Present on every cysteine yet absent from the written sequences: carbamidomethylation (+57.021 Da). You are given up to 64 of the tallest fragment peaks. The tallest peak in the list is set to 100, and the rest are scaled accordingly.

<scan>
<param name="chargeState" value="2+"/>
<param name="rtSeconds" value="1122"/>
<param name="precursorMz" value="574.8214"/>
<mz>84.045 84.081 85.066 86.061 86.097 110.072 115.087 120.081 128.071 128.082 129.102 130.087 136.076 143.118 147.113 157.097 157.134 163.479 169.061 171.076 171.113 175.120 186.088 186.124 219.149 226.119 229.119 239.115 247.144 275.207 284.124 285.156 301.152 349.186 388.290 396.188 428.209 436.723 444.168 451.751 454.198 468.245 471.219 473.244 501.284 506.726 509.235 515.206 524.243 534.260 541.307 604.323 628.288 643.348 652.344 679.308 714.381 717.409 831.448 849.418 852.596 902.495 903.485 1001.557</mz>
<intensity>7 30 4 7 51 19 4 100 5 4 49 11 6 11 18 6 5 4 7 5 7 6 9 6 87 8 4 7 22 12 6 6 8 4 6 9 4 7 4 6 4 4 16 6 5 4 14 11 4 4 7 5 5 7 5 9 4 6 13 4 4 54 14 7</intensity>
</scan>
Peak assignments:
y1 +K	147.113
y2 +K	275.207
y3 +I	388.290
y6 +DDV	717.409
y7 +N	831.448
y8 +A	902.495
y8(2+)	451.751
y9 +V	1001.557
y9(2+)	501.284
b2 +FV	247.144
y1-H2O	129.102
y1-NH3	130.087
a2	219.149
internal-VA-CO	143.118
internal-VA	171.113
internal-AN	186.088
internal-VAN	285.156
immonium K-NH3	84.081
immonium L/I	86.097
immonium F	120.081
Sequences that fit: {"FVANDDVIKK": "confident, 99%"}
Molecular formula: C52H85N13O16 | Error: +3.9 ppm | Share of listed intensity explained: 64% | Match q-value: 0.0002 | Source protein: Phosphoribosylformylglycinamidine synthase (ANACAC_00434, B0MA60) | Taxon: Anaerostipes caccae | Neutral mass: 1147.628 Da | Order not fixed by the main ion series: D5-V7

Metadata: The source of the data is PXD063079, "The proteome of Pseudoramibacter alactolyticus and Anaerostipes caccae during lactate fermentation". Species in the dataset: Anaerostipes caccae and Pseudoramibacter alactolyticus. Conditions of this sample: material: cells; time: mid-exponential phase. Protease for the digest: trypsin. Measured on Q Exactive (HCD).